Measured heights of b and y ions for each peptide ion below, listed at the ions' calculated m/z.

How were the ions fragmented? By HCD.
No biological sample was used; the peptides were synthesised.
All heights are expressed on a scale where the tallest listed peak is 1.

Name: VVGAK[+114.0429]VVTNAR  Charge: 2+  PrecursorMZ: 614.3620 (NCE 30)
m=175.119 i=0.10 (y1)
m=199.144 i=0.23 (b2)
m=246.156 i=0.21 (y2)
m=256.166 i=0.19 (b3)
m=327.203 i=0.06 (b4)
m=360.199 i=0.09 (y3)
m=451.264 i=0.33 (y7++)
m=461.247 i=0.39 (y4)
m=486.783 i=0.19 (y8++)
m=515.294 i=0.71 (y9++)
m=560.315 i=0.68 (y5)
m=564.828 i=0.38 (y10++)
m=569.341 i=0.24 (b5)
m=659.383 i=0.98 (y6)
m=668.409 i=0.11 (b6)
m=767.477 i=0.04 (b7)
m=868.525 i=0.02 (b8)
m=901.521 i=0.39 (y7)
m=972.559 i=0.08 (y8)
m=1029.580 i=1.00 (y9)

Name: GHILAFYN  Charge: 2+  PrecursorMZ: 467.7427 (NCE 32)
m=133.061 i=1.00 (y1)
m=195.088 i=0.41 (b2)
m=296.124 i=0.17 (y2)
m=308.172 i=0.39 (b3)
m=421.256 i=0.22 (b4)
m=492.293 i=0.54 (b5)
m=639.361 i=0.43 (b6)
m=802.425 i=0.06 (b7)

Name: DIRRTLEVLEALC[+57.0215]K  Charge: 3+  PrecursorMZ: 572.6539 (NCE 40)
m=147.113 i=0.22 (y1)
m=229.118 i=0.04 (b2)
m=307.143 i=0.34 (y2)
m=420.228 i=0.05 (y3)
m=442.751 i=0.14 (b7++)
m=491.265 i=0.04 (y4)
m=492.285 i=0.10 (b8++)
m=548.827 i=0.17 (b9++)
m=613.349 i=1.00 (b10++)
m=620.307 i=0.04 (y5)
m=648.867 i=0.68 (b11++)
m=705.409 i=0.19 (b12++)
m=733.391 i=0.03 (y6)
m=785.424 i=0.03 (b13++)
m=832.460 i=0.02 (y7)
m=884.495 i=0.01 (b7)
m=1296.727 i=0.01 (b11)

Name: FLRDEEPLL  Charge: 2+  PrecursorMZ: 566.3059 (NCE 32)
m=132.102 i=0.13 (y1)
m=245.186 i=0.04 (y2)
m=261.160 i=0.03 (b2)
m=342.239 i=0.11 (y3)
m=395.690 i=0.07 (b6++)
m=417.261 i=0.03 (b3)
m=444.217 i=0.49 (b7++)
m=500.759 i=0.02 (b8++)
m=532.288 i=0.05 (b4)
m=661.330 i=0.15 (b5)
m=790.373 i=1.00 (b6)
m=871.452 i=0.03 (y7)
m=887.426 i=0.07 (b7)
m=1000.510 i=0.23 (b8)

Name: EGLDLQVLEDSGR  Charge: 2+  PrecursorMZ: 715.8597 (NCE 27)
m=175.119 i=0.02 (y1)
m=187.071 i=0.21 (b2)
m=232.140 i=0.06 (y2)
m=300.155 i=0.09 (b3)
m=319.172 i=0.24 (y3)
m=415.182 i=0.32 (b4)
m=434.199 i=0.30 (y4)
m=452.230 i=0.03 (y8++)
m=508.772 i=0.03 (y9++)
m=528.266 i=0.16 (b5)
m=563.242 i=0.52 (y5)
m=622.828 i=0.02 (y11++)
m=656.325 i=0.12 (b6)
m=676.326 i=1.00 (y6)
m=755.393 i=0.11 (b7)
m=775.394 i=0.74 (y7)
m=868.477 i=0.03 (b8)
m=903.453 i=0.57 (y8)
m=1016.537 i=0.18 (y9)
m=1131.564 i=0.22 (y10)
m=1244.648 i=0.01 (y11)